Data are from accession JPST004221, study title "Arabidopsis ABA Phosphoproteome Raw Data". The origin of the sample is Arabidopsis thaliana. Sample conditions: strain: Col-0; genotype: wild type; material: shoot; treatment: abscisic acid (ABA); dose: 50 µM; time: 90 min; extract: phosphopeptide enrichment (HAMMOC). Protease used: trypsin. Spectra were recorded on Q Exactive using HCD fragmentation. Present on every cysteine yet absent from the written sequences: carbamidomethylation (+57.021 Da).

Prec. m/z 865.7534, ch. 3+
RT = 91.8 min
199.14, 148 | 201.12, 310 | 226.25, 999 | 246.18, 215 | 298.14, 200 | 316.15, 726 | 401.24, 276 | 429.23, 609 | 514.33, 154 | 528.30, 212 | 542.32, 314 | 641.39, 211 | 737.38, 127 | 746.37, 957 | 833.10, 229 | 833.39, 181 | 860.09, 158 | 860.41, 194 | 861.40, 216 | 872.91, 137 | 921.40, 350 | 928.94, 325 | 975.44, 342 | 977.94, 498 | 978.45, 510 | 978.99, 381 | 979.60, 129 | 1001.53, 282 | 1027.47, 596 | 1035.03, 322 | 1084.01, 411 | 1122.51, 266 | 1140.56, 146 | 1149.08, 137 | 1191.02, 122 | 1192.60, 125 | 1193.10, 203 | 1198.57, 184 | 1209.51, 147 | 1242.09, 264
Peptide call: ISDLLVIRS[Phospho]PGNQFNDPNSSDVK
Match confidence: almost certain, 99%
PTMs: phosphorylation on S9 | Precursor mass error: +0.2 ppm | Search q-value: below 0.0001 | Measured neutral mass: 2594.238 Da | Stretches of unproven order: I1-S2, R8-Q13, P17-D21, V22-K23
Fragment annotation:
746.37  y7
316.15  b3
429.23  b4
1027.47  y18²⁺
977.94  y17²⁺
1084.01  y19²⁺
921.40  y16²⁺
975.44  y9
928.94  y17-H3PO4²⁺
1035.03  y19-H3PO4²⁺
542.32  b5
201.12  b2
401.24  a4
1122.51  y10
833.10  precursor-H3PO4³⁺
861.40  y8
246.18  y2
641.39  b6
1193.10  y22-H3PO4²⁺ iso1
298.14  b3-H2O
514.33  a5
1140.56  y20²⁺
1149.08  y21-H3PO4²⁺
979.60  b9-H3PO4
737.38  b13²⁺
1192.60  y22-H3PO4²⁺